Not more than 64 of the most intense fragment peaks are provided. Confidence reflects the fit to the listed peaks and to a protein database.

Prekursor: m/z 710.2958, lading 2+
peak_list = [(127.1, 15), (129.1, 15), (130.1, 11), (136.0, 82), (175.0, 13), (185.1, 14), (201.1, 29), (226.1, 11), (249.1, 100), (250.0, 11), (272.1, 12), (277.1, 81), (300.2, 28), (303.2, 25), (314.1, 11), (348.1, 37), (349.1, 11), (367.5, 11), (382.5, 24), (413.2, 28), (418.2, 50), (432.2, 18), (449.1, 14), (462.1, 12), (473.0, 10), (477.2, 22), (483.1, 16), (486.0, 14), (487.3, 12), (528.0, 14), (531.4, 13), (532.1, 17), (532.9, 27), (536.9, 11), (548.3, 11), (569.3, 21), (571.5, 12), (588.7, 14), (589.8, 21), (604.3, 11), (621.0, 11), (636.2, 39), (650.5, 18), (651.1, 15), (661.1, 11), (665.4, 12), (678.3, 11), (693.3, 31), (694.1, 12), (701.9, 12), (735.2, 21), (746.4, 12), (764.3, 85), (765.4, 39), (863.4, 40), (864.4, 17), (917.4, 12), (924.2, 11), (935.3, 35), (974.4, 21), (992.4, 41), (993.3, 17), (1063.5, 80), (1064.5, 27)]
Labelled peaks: y7 764.3, y10 1063.5, y3 418.2, y9 992.4, y8 863.4, y7 iso1 765.4, y6 693.3, y10 iso1 1064.5, y2 303.2, y9-H2O or a9 974.4, y8^2 432.2, y9 iso1 993.3, y8 iso1 864.4, y1-H2O 129.1, y6 iso1 694.1
Candidates:
1) Y[Phospho]LAEVACGDDRK (0.99)
Theoretical neutral mass: 1418.5901 Da
Precursor error: -9.2 ppm
Intensity explained: 34%
Source protein: 14-3-3 protein theta (Ywhaq, P68255)
Residues: 128-139
Organism: Rattus norvegicus
Measured neutral mass: 1418.577 Da
Residues whose order the peaks leave open: Y1-L2, C7-D9, R11-K12

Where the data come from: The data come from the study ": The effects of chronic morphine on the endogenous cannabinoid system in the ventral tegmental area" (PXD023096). Taxon: Rattus norvegicus. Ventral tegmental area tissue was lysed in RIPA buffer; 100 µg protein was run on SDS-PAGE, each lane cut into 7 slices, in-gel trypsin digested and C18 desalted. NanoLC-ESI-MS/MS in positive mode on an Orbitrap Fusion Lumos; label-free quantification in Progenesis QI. The sample: strain: Sprague Dawley; material: ventral tegmental area tissue; extract: RIPA lysate, SDS-PAGE in-gel trypsin digest. Run on Orbitrap Fusion Lumos. Fragment tolerance: 0.5 m/z.